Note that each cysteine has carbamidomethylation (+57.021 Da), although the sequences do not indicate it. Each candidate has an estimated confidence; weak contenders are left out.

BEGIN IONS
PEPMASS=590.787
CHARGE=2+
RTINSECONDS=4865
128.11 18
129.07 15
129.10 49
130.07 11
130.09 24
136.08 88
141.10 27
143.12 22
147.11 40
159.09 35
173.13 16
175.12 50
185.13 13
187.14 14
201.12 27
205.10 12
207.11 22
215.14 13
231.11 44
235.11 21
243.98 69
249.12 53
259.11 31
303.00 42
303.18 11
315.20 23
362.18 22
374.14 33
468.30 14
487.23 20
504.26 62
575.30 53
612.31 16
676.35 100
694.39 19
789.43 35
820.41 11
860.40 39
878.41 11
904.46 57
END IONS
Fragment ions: [(175.12, "y1"), (249.12, "a2"), (259.11, "b2-H2O"), (374.14, "b3-H2O"), (487.23, "y4-NH3"), (504.26, "y4"), (575.30, "y5"), (676.35, "y6"), (789.43, "y7"), (904.46, "y8")]
Assignment: EFDLTAPMTR
Match confidence: secure, 99%
Modified residues: none
Molecular formula: C51H81N13O17S
Calculated monoisotopic mass: 1179.5594 Da
Intensity explained: 38%
Bonds covered: 6 of 9
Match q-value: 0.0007
Order taken from the database: E1-F2, P7-T9

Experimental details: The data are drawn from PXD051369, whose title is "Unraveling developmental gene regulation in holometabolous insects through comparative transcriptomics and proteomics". Sample source (organism): Bombyx mori. Digestion protease: trypsin. Setup: Orbitrap Exploris 480, HCD.